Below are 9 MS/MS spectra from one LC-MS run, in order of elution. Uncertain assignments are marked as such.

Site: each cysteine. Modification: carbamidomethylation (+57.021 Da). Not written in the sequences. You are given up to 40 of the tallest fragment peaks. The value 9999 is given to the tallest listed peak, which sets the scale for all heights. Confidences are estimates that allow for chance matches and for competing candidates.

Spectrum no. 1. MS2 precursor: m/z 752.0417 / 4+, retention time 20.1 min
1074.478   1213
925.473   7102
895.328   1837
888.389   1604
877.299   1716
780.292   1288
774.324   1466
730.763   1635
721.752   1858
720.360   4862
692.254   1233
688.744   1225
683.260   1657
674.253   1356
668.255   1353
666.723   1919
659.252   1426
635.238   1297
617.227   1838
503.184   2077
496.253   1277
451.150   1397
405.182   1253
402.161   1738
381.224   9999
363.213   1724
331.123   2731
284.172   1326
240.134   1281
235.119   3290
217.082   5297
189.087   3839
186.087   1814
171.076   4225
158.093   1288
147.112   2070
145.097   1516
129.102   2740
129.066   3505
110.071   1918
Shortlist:
1) TDNAGDQHGGGGGGGGGAGAAGGGGGGENYDDPHK + an aluminium ion in place of three protons (+23.958 Da) (site open)	0.40
Interpreted peaks: [(381.224, "y3"), (217.082, "b2"), (189.087, "a2"), (129.102, "y1-H2O"), (331.123, "b3"), (147.112, "y1"), (110.071, "imm. H"), (186.087, "internal GGA"), (402.161, "b4"), (363.213, "y3-H2O"), (683.260, "y14-H2O 2+"), (888.389, "y7"), (668.255, "b17-NH3 2+"), (284.172, "y2"), (635.238, "y12 2+"), (496.253, "y4"), (692.254, "y14 2+")]

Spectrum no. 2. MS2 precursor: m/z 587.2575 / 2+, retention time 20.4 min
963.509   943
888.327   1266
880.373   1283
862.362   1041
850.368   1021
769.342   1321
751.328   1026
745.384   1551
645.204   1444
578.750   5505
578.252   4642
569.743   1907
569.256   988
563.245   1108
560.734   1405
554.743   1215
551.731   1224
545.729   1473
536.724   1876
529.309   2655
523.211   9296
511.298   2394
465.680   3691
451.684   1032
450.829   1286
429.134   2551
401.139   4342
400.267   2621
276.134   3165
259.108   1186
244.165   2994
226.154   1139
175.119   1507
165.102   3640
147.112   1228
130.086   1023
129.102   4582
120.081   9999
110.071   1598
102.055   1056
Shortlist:
1) FQESEERPK and an aluminium ion in place of three protons (+23.958 Da), position not fixed by the fragments	0.90
From protein: Heat shock 70 kDa protein 4 (HSPA4, P34932)
Interpreted peaks: [(120.081, "imm. F"), (578.750, "precursor-NH3 2+"), (578.252, "precursor-H2O 2+"), (129.102, "y1-H2O"), (401.139, "a3"), (465.680, "b7 2+"), (276.134, "b2"), (244.165, "y2"), (529.309, "y4"), (400.267, "y3"), (429.134, "b3"), (511.298, "y4-H2O"), (745.384, "y6"), (645.204, "b5"), (880.373, "y7-H2O"), (147.112, "y1"), (259.108, "b2-NH3"), (226.154, "y2-H2O"), (102.055, "imm. E"), (130.086, "y1-NH3")]

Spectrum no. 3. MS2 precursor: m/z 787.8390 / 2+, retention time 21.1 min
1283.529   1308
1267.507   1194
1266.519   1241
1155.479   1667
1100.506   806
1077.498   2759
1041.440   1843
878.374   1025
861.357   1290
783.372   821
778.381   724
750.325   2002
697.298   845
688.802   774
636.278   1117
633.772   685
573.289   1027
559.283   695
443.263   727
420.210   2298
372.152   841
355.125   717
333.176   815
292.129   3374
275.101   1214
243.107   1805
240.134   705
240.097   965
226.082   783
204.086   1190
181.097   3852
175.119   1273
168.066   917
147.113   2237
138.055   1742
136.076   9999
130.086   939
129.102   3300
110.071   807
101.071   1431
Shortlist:
1) YQQNYQNSESGEK	0.99
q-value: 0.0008
From protein: Y-box-binding protein 1 (YBX1, P67809)
Interpreted peaks: [(136.076, "imm. Y"), (292.129, "b2"), (129.102, "y1-H2O"), (420.210, "y4"), (147.113, "y1"), (750.325, "y7"), (1041.440, "y9"), (243.107, "internal QN"), (1155.479, "b9"), (101.071, "imm. Q"), (1283.529, "y11"), (861.357, "y8-NH3"), (1266.519, "y11-NH3"), (275.101, "b2-NH3"), (636.278, "y6"), (878.374, "y8"), (130.086, "y1-NH3"), (697.298, "b5"), (333.176, "y3"), (633.772, "y11-NH3 2+")]

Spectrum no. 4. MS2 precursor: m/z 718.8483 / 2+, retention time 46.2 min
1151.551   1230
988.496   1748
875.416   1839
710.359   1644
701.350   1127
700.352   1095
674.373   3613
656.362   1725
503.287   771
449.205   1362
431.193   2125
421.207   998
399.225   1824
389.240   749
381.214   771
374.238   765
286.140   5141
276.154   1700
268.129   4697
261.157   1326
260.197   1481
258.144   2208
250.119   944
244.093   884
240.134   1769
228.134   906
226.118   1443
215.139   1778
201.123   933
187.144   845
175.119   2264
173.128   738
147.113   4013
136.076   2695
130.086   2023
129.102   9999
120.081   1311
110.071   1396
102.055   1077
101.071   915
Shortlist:
1) (+27.99)-EKYIDQEELNK	0.85
2) EK(+27.99)YIDQEELNK	0.05
The peaks do not settle the modification site.
Interpreted peaks, assuming the first: [(129.102, "y1-H2O"), (286.140, "b2"), (268.129, "b2-H2O"), (147.113, "y1"), (136.076, "imm. Y"), (258.144, "a2"), (431.193, "b3-H2O"), (130.086, "y1-NH3"), (875.416, "y7"), (988.496, "y8"), (449.205, "b3"), (261.157, "y2"), (1151.551, "y9"), (102.055, "imm. E"), (421.207, "a3"), (101.071, "imm. Q"), (228.134, "internal LN"), (244.093, "internal DQ"), (503.287, "y4"), (374.238, "y3")]

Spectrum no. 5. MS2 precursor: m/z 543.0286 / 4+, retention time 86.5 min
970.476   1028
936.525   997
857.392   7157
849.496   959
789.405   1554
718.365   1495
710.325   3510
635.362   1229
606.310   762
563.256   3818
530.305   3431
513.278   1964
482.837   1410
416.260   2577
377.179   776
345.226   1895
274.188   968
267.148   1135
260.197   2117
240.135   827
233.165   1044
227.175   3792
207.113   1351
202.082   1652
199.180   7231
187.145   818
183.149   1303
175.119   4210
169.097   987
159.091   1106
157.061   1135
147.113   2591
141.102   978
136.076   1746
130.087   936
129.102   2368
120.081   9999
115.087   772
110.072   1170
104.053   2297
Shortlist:
1) SGSHTVAVMNVGAPAAGMNAAVR isolated at M+1	0.85
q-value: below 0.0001
From protein: ATP-dependent 6-phosphofructokinase, muscle type (PFKM, P08237)
Interpreted peaks: [(175.119, "y1"), (530.305, "y5"), (416.260, "y4"), (104.053, "imm. M"), (513.278, "y5-NH3"), (345.226, "y3"), (789.405, "y8"), (718.365, "y7"), (110.072, "imm. H"), (274.188, "y2"), (240.135, "internal APA")]

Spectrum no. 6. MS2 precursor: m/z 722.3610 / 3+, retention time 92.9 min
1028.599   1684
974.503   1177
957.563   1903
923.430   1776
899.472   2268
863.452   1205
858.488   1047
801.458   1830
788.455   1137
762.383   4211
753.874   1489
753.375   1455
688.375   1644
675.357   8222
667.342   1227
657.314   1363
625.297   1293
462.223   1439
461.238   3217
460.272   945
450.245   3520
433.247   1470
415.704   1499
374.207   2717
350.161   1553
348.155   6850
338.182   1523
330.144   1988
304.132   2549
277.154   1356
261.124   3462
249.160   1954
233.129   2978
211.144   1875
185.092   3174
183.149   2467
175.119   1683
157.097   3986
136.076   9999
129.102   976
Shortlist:
1) SPYLYPLYGLGELPQGFAR plus an aluminium ion in place of three protons (+23.958 Da), site not determined	0.40
Interpreted peaks: [(136.076, "imm. Y"), (675.357, "y6"), (348.155, "b3"), (762.383, "y14-H2O 2+"), (157.097, "a2"), (450.245, "y4"), (261.124, "internal PY"), (461.238, "b4"), (185.092, "b2"), (233.129, "internal PY-CO"), (374.207, "internal PYL"), (183.149, "internal PL-CO"), (330.144, "b3-H2O"), (249.160, "internal YL-CO"), (211.144, "internal PL"), (923.430, "y8-H2O"), (175.119, "y1"), (338.182, "y6 2+"), (433.247, "a4"), (462.223, "y8-H2O 2+"), (657.314, "y12-H2O 2+"), (277.154, "internal YL")]

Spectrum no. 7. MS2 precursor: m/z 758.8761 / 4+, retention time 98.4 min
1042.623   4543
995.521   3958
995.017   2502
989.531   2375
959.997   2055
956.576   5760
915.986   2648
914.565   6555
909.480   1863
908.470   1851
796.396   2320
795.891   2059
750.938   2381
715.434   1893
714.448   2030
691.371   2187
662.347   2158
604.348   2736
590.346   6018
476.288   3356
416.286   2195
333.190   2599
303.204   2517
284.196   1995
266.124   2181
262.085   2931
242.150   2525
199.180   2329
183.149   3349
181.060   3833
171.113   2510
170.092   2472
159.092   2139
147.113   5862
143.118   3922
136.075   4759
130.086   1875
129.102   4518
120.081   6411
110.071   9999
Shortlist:
1) NM(+15.99)DPLNDNIATLLHQ(+0.98)SSDKFVSELWK	0.70
2) NM(+15.99)DPLNDNIATLLHQSSDKFVSELWK isolated at M+1	0.05
The extra dalton could be deamidation or an isotope peak.
Interpreted peaks, assuming the first: [(110.071, "imm. H"), (120.081, "imm. F"), (147.113, "y1"), (129.102, "y1-H2O"), (995.521, "y17 2+"), (262.085, "b2"), (333.190, "y2"), (796.396, "y13 2+"), (662.347, "y5"), (159.092, "imm. W"), (959.997, "y16 2+"), (130.086, "y1-NH3"), (909.480, "y15 2+"), (908.470, "y7")]

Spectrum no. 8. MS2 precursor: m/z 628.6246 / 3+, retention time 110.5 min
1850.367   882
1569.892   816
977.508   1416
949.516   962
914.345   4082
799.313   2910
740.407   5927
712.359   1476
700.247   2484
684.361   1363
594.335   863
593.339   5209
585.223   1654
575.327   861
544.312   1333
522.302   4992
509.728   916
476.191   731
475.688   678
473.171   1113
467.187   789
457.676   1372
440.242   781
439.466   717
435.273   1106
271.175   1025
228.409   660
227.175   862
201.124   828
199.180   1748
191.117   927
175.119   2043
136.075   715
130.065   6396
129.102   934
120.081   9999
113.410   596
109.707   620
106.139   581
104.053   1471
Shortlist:
1) FGVEQDVDMVFASFIR, carrying an aluminium ion in place of three protons (+23.958 Da) at an undetermined site	0.90
From protein: Pyruvate kinase PKM (PKM, P14618)
Interpreted peaks: [(120.081, "imm. F"), (740.407, "y6"), (593.339, "y5"), (522.302, "y4"), (914.345, "b8"), (799.313, "b7"), (700.247, "b6"), (175.119, "y1"), (585.223, "b5"), (104.053, "imm. M"), (435.273, "y3"), (271.175, "y2-NH3"), (575.327, "y5-H2O")]

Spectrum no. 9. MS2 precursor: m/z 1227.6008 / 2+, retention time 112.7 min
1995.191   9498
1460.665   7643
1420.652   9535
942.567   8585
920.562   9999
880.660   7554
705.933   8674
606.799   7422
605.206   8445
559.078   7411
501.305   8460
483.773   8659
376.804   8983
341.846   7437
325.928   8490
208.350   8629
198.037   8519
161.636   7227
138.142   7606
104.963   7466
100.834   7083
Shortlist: unassigned

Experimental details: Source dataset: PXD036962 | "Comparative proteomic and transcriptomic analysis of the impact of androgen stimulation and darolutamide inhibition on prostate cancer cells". The sample analysed here came from Homo sapiens. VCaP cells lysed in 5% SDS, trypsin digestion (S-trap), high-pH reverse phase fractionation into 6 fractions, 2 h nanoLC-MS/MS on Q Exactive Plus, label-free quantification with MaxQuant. Sample details: strain: VCaP; material: prostate cancer cell line. Cleaved with trypsin. The spectra come from Q Exactive Plus, and fragmentation was by HCD.